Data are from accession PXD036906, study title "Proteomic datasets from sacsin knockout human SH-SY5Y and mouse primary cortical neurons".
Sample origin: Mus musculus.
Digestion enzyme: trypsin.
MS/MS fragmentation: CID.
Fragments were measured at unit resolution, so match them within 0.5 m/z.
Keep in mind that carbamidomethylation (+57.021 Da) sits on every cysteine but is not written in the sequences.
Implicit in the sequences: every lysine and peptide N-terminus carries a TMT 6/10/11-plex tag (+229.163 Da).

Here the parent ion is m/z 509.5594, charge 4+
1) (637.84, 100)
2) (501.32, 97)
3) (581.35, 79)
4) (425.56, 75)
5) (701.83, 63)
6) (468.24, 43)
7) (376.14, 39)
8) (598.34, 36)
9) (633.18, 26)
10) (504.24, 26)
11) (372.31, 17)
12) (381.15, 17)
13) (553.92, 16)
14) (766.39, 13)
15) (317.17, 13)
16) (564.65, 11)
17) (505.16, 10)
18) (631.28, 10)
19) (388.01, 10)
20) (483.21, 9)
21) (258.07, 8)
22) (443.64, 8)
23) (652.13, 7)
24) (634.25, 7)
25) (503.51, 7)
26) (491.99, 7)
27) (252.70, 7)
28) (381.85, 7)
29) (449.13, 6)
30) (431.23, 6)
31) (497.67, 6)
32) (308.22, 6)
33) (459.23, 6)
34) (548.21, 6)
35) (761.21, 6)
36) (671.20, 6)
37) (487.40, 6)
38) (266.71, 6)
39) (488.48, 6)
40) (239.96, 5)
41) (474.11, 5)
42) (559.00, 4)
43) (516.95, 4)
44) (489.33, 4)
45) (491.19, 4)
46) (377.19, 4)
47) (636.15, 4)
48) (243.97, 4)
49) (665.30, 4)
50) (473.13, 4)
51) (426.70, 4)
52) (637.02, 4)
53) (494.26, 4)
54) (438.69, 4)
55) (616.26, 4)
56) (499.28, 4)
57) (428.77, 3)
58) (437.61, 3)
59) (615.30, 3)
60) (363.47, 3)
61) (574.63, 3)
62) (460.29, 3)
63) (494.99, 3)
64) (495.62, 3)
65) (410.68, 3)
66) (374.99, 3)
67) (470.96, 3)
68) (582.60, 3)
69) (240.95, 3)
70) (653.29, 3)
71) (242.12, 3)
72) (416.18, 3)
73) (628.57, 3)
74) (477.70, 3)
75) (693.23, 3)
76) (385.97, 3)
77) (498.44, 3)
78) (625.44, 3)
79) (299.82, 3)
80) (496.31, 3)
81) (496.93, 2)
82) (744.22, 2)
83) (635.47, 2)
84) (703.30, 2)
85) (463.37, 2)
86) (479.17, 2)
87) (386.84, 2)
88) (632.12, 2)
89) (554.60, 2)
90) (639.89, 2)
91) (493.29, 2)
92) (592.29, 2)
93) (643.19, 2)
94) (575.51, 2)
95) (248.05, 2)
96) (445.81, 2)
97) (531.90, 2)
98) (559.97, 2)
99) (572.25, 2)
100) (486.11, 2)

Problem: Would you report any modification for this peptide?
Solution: None.

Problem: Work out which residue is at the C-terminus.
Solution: It is lysine (K).

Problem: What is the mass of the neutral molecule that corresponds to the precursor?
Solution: 2034.208 Da, found by subtracting 1.00728 from the m/z and multiplying the difference by 4.

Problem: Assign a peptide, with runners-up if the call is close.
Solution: KLADQFLQEQK
How sure: 99%

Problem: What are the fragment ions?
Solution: y3++ 317.17; y1 376.14; y1 isotope 377.19; y4++ 381.15; y2 504.24; b6++ 581.35; y3 633.18; y3 isotope 634.25; b7++ 637.84; b8++ 701.83; b9++ 766.39